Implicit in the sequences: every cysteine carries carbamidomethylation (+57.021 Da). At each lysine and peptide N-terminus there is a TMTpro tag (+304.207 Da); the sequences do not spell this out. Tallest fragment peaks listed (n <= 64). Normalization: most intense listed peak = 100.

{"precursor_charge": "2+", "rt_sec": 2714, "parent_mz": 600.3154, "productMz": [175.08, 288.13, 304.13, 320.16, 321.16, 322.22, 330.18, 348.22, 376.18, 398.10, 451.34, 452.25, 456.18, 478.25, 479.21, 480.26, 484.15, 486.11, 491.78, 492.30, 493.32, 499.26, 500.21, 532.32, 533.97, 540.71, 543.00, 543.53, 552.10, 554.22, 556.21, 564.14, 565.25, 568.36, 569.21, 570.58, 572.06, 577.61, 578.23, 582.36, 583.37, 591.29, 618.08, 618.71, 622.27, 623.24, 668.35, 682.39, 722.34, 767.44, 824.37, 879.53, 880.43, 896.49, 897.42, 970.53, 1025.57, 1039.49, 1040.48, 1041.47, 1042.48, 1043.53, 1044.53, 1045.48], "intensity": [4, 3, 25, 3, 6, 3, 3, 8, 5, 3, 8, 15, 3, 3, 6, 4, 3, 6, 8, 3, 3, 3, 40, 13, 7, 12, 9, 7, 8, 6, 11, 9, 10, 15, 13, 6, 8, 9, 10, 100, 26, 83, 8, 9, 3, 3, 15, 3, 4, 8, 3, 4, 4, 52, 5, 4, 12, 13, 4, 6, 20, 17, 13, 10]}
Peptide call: AYEVEER (prob. 0.85)
Monoisotopic mass: 1198.6155 Da
Precursor mass error: +0.7 ppm
Explained intensity: 31%
Cleavages seen: 5 of 6
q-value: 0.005
Protein's organism: Streptomyces formicae
Residues whose order the peaks leave open: Y2-E3
Peak assignments:
- 175.08: y1
- 304.13: y2
- 532.32: y4
- 824.37: y6
- 376.18: b1
- 668.35: b3
- 767.44: b4
- 896.49: b5
- 1025.57: b6
- 348.22: a1
- 591.29: precursor-H2O^2
- 897.42: b5 isotope

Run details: Organism(s): Streptomyces formicae. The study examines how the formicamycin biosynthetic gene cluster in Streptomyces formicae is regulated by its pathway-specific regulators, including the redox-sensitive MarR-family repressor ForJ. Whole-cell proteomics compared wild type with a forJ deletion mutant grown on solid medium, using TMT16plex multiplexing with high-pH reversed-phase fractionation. Experimental condition: material: whole-cell biomass; medium: SFM agar; time: 5 days growth. The digesting enzyme was trypsin. Data were collected with CID fragmentation on Orbitrap Eclipse. Fragment tolerance: 0.5 m/z.